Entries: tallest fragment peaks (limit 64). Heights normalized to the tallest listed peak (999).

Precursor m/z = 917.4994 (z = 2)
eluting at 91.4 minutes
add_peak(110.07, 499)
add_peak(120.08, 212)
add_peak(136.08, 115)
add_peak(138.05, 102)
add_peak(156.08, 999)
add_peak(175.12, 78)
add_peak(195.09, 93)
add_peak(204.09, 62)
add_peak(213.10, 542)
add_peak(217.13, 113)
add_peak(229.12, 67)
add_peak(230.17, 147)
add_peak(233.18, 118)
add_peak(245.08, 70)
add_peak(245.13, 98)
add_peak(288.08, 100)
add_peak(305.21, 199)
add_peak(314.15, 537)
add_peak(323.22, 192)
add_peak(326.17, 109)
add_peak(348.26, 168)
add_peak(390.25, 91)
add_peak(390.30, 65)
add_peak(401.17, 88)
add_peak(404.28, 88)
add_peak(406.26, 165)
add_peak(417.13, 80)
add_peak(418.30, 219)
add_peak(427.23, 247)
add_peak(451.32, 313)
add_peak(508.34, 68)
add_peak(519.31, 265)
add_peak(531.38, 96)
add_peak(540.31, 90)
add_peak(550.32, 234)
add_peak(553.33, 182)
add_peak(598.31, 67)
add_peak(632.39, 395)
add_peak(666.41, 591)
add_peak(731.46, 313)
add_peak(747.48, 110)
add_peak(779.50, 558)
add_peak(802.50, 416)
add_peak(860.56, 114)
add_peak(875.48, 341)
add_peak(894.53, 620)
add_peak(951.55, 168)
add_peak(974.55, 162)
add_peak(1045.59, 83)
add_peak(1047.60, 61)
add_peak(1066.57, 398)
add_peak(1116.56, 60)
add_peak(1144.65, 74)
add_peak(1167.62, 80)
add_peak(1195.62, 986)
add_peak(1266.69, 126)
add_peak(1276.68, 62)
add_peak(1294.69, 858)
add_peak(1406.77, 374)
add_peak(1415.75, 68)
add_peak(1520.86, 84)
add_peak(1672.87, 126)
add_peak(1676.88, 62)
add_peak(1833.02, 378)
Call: [+304.2071]-TFLLDGDEVIITGH
P(correct): 0.99
PTMs: a TMTpro tag on the N-terminus
Molecular formula: C77[13C]7H133N17[15N]2O26
Theoretical neutral mass: 1832.9845 Da
Precursor error: -0.1 ppm
Backbone bonds with an ion: 13 of 13
Neutral mass: 1832.984 Da
Cleavage: one end was not made by the enzyme
Order not shown by the fragments: none
Annotated peaks: 110.07 -> Imm-H; 120.08 -> Imm-F; 156.08 -> y1+; 195.09 -> y2-H2O+; 213.10 -> y2+; 229.12 -> int(LD); 245.08 -> int(DE); 288.08 -> int(DGD); 305.21 -> tag ion; 314.15 -> y3+; 401.17 -> int(LDGD); 406.26 -> b1+; 417.13 -> int(DGDE); 427.23 -> y4+; 540.31 -> y5+; 553.33 -> b2+; 666.41 -> b3+; 779.50 -> b4+; 894.53 -> b5+; 951.55 -> b6+; 1066.57 -> b7+; 1167.62 -> a8+; 1195.62 -> b8+; 1266.69 -> a9+; 1276.68 -> b9-H2O+; 1294.69 -> b9+; 1520.86 -> b11+

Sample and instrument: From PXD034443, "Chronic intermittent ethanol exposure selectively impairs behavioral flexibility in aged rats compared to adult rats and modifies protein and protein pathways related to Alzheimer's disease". Source organism: Rattus norvegicus. Sample details: material: hippocampus; time: aged (70 weeks old at start); tmt mix: ethanol gavage and water gavage rats; fraction: 21. Protein cleavage by trypsin. Instrument | Q Exactive HF.